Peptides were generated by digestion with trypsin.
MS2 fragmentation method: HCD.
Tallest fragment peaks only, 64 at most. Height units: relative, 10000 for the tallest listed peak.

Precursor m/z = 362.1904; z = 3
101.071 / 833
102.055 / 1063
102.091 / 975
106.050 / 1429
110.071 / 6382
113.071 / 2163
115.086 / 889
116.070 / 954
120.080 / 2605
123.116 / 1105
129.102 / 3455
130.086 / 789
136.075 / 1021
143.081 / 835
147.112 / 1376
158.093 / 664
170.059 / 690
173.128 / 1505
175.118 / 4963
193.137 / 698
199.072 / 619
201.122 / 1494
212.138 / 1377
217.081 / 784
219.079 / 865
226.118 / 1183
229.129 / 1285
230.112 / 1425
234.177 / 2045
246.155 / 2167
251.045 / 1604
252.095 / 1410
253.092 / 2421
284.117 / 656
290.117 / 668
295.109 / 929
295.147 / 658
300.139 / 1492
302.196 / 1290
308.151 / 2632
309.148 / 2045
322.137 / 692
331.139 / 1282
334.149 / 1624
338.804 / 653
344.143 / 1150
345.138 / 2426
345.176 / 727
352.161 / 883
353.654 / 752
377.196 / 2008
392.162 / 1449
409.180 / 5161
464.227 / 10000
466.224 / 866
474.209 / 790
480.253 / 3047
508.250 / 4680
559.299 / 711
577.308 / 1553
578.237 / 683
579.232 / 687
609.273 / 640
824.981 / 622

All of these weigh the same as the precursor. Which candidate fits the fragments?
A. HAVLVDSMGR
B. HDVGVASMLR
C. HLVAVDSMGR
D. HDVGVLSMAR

D (HDVGVLSMAR).

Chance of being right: 0.99
Fragment ions: 175.118 (y1 +R), 246.155 (y2 +A), 377.196 (y3 +M), 464.227 (y4 +S), 577.308 (y5 +L), 253.092 (b2 +HD), 352.161 (b3 +V), 409.180 (b4 +G), 508.250 (b5 +V), 158.093 (y1-17), 229.129 (y2-17), 559.299 (y5-18), 334.149 (b3-18), 480.253 (a5), 173.128 (int(LS-28)), 201.122 (int(LS)), 219.079 (int(SM)), 290.117 (int(SMA)), 110.071 (immonium H)